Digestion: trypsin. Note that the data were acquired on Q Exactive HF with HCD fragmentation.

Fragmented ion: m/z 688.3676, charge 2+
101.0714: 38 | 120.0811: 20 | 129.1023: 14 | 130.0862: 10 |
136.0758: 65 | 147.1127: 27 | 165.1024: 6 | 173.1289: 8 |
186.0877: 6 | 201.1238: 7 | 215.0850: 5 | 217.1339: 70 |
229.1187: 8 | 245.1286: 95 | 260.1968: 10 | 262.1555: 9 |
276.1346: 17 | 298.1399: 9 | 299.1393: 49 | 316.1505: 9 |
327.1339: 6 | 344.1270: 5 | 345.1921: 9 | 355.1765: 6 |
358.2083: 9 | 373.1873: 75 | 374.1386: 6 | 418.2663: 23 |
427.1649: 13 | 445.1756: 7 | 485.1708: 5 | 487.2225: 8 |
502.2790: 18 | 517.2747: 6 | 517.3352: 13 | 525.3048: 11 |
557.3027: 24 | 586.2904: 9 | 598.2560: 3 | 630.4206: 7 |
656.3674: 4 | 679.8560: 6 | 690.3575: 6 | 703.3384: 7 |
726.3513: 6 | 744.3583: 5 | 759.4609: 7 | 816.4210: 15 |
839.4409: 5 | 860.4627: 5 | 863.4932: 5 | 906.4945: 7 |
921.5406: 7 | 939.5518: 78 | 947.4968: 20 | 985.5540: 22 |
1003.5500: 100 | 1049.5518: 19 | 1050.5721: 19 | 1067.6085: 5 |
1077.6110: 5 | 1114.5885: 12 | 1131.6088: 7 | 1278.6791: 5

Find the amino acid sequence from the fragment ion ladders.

Precursor record: m/z 688.3676 | charge 2+ | neutral mass 1374.721 Da.

y series, read from the C-terminus, starting from water plus a proton (19.018):
y1 147.1127: +128.0949 = K
y2 260.1968: +113.0841 = L/I
y4 418.2663: +158.0695 = a mass that would fit A + S, or G + T
y5 517.3352: +99.0689 = V
y6 630.4206: +113.0854 = L/I
y7 759.4609: +129.0403 = E
y8 906.4945: +147.0336 = M(+15.99)
y9 1003.5500: +97.0555 = P
y10 1131.6088: +128.0588 = Q
y11 1278.6791: +147.0703 = F
Mass difference, last y ion to MH+: 97.05 = P

With a proton (1.007) as the starting point, the b ladder from the N-terminus reads:
b2 245.1286: +244.1213 = a mass that would fit F + P, or L/I + M
b3 373.1873: +128.0587 = Q

Together the steps give PFQPM[Oxidation]ELV[158.0695]LK, with each open stretch written as its mass. L stands for leucine or isoleucine, which have the same mass.

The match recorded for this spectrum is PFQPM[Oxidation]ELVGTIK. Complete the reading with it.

- GT: calculated 158.069, observed 158.0695
Its calculated mass is 1374.722 Da, and the precursor gives 1374.721.

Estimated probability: 99%
Identified fragments:
1003.5500,y9
245.1286,b2
939.5518,y9-CH4SO
373.1873,b3
217.1339,a2
101.0714,imm. Q
147.1127,y1
557.3027,y10-H2O++
418.2663,y4
120.0811,imm. F
502.2790,y9++
276.1346,FQ internal
129.1023,y1-H2O
517.3352,y5
1114.5885,y10-NH3
130.0862,y1-NH3
260.1968,y2
586.2904,PM[Oxidation]ELV internal
345.1921,a3
487.2225,PM[Oxidation]EL internal
630.4206,y6
906.4945,y8
759.4609,y7
1131.6088,y10
374.1386,PM[Oxidation]E internal
355.1765,b3-H2O
679.8560,prec-NH3++
1278.6791,y11
1067.6085,y10-CH4SO
656.3674,prec-CH4SO++